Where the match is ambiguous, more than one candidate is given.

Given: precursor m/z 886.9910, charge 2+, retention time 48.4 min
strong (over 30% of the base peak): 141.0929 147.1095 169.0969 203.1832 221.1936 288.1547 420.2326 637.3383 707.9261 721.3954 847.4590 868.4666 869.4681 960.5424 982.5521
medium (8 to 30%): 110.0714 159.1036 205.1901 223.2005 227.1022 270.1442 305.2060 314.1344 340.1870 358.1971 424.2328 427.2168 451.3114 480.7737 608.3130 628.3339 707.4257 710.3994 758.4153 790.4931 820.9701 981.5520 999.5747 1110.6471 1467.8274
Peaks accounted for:
960.5424 → b5
637.3383 → b8²⁺
288.1547 → y3
847.4590 → b4
710.3994 → b3
628.3339 → b8-H2O²⁺
270.1442 → y3-H2O
110.0714 → immonium H
Top hit: [iTRAQ8plex]-EYLHLPSEIVPAT (fairly confident)
PTMs: an iTRAQ 8-plex tag on the N-terminus | Molecular formula: C75[13C]7H129N18[15N]O24 | Share of listed intensity explained: 17% | Protein match: S10e ribosomal protein (C7M84_000356, A0A423TWT2) | Species: Penaeus vannamei | Residues the ladder does not order: E1-L3, P6-E8, I9-V10, P11-T13

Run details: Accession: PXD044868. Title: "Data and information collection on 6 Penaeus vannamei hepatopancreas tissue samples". Organism(s): Penaeus vannamei. The sample: material: hepatopancreas; treatment: white spot syndrome virus infection; time: 12 h post infection. Protein cleavage by trypsin. Measurements were performed with Q Exactive HF as the instrument.